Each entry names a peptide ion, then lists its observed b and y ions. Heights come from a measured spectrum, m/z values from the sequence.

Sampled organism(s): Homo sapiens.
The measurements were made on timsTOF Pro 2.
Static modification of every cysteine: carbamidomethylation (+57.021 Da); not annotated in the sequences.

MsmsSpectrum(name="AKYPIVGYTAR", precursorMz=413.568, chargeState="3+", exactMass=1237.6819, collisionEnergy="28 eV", peakList=[(363.203,679,"b3"),(460.255,807,"b4"),(510.267,991,"y4"),(567.289,339,"y5"),(666.357,1000,"y6"),(779.441,661,"y7")])

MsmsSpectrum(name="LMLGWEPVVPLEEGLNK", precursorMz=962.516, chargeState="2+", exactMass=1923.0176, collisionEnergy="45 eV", peakList=[(245.132,712,"b2"),(415.237,368,"b4"),(601.317,236,"b5"),(689.346,184,"y6"),(730.359,1000,"b6"),(802.430,113,"y7"),(827.412,377,"b7"),(899.483,646,"y8"),(926.480,321,"b8"),(998.552,325,"y9"),(1025.549,401,"b9"),(1097.620,146,"y10"),(1122.602,245,"b10"),(1194.673,562,"y11"),(1493.771,94,"b13"),(1509.795,255,"y13"),(1550.792,217,"b14")])

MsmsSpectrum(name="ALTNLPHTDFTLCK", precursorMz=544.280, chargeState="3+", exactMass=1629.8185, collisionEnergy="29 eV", peakList=[(307.143,683,"y2"),(400.219,446,"b4"),(511.242,500,"y8++"),(521.275,376,"y4"),(559.769,1000,"y9++"),(610.356,45,"b6"),(616.311,639,"y10++"),(668.344,416,"y5"),(673.332,658,"y11++"),(723.856,634,"y12++"),(780.398,287,"y13++"),(783.371,346,"y6"),(884.418,337,"y7"),(1021.477,252,"y8"),(1110.558,193,"b10"),(1118.530,664,"y9")])

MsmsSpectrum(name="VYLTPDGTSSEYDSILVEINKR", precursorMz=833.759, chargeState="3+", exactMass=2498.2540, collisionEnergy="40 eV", peakList=[(263.139,626,"b2"),(376.223,762,"b3"),(417.257,742,"y3"),(477.271,1000,"b4"),(492.814,558,"y8++"),(530.341,694,"y4"),(659.383,245,"y5"),(758.452,564,"y6"),(826.928,612,"y14++"),(871.536,538,"y7"),(877.452,544,"y15++"),(905.963,646,"y16++"),(934.452,408,"b9"),(963.476,721,"y17++"),(1012.003,891,"y18++"),(1021.484,61,"b10"),(1062.526,912,"y19++"),(1071.652,456,"y9"),(1119.068,605,"y20++"),(1200.600,571,"y21++"),(1652.849,326,"y14")])

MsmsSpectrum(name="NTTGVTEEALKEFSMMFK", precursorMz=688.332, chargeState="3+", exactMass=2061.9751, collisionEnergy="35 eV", peakList=[(216.098,512,"b2"),(294.181,145,"y2"),(374.167,384,"b4"),(425.222,297,"y3"),(460.206,471,"y7++"),(524.254,413,"y8++"),(556.262,483,"y4"),(616.314,558,"y10++"),(643.294,546,"y5"),(745.357,610,"y12++"),(790.363,52,"y6"),(795.881,378,"y13++"),(845.415,535,"y14++"),(873.926,1000,"y15++"),(885.408,308,"b16++"),(919.405,314,"y7"),(924.450,448,"y16++"),(958.942,424,"b17++"),(974.973,331,"y17++"),(1047.500,186,"y8"),(1160.584,529,"y9"),(1231.621,308,"y10"),(1360.664,209,"y11"),(1590.754,291,"y13")])

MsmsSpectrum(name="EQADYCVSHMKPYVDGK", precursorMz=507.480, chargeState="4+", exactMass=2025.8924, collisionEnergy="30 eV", peakList=[(258.108,549,"b2"),(319.161,400,"y3"),(339.676,530,"y6++"),(418.230,572,"y4"),(537.774,619,"y9++"),(581.290,530,"y10++"),(581.293,395,"y5"),(607.236,279,"b5"),(630.824,535,"y11++"),(678.346,1000,"y6"),(710.839,670,"y12++"),(792.371,632,"y13++"),(806.441,312,"y7"),(849.884,307,"y14++"),(937.481,307,"y8"),(1161.572,256,"y10")])

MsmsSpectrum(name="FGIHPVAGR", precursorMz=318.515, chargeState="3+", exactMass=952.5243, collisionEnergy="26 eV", peakList=[(228.124,100,"b4++"),(303.178,102,"y3"),(402.246,251,"y4"),(455.240,69,"b4"),(499.299,1000,"y5"),(636.358,102,"y6")])

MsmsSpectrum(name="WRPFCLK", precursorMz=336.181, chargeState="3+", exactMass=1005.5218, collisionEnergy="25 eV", peakList=[(260.197,486,"y2"),(343.188,514,"b2"),(410.729,1000,"y6++"),(420.228,764,"y3"),(567.296,628,"y4"),(587.309,564,"b4"),(664.349,400,"y5"),(747.340,400,"b5")])